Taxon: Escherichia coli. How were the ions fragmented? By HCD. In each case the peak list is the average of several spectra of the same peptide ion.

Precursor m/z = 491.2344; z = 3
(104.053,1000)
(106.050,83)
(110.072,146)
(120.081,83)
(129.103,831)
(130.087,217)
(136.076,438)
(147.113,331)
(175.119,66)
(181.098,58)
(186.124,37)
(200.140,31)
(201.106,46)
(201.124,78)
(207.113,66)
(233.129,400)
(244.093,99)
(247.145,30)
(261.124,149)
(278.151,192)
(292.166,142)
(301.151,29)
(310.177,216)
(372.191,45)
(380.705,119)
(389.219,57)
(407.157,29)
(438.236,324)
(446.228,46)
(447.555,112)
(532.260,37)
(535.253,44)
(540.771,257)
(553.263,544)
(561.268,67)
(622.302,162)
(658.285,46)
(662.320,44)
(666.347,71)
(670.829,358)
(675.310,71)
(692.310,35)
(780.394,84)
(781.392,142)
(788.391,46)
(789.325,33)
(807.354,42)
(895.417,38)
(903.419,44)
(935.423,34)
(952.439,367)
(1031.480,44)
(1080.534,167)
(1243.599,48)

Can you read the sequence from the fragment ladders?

The precursor sits at m/z 491.2344 with charge 3+, so the neutral mass is 1470.681 Da.

y ladder as read from the C-terminus, with water plus a proton (19.018) as the base:
y1 147.113: +128.095 = K
y2 310.177: +163.064 = Y
y 438.236: +128.059 = a gap that could be Q, or A + G
y 553.263: +115.027 = possibly D
y 666.347: +113.084 = L/I
y 780.394: +114.047 = N
y 895.417: +115.023 = D
y 952.439: +57.022 = G
y 1080.534: +128.095 = K
y 1243.599: +163.065 = Y
Whole peptide (MH+) minus the last y ion: 228.09 = a gap that could be M + P, or N + N

Sequence with mass gaps: [gap 228.09]YKGDNL[gap 115.027][gap 128.059]YK. Read L as L or I.

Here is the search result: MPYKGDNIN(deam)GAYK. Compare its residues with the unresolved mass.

228.09: MP, 228.093 by calculation
115.027: N(deam), 115.027 by calculation
128.059: GA, 128.059 by calculation
Its calculated mass is 1470.681 Da, and the precursor gives 1470.681.

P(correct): 0.99
Ions assigned:
imm(M)	104.053
y1-H2O+	129.103
y1-NH3+	130.087
imm(Y)	136.076
y1+	147.113
internal KG	186.124
a2+	201.106
internal PY-CO	233.129
internal N(deam)GA	244.093
internal PY	261.124
y2-H2O+	292.166
internal KGD	301.151
y2+	310.177
internal PYK	389.219
internal N(deam)GAY	407.157
y4+	438.236
y12+++	447.555
y10-NH3++	532.260
y10++	540.771
y5+	553.263
internal PYKGD	561.268
y11++	622.302
y12-NH3++	662.320
y6+	666.347
y12++	670.829
internal PYKGDN	675.310
b6+	692.310
y7+	780.394
b7-NH3+	789.325
y8+	895.417
y9+	952.439
y10+	1080.534
y11+	1243.599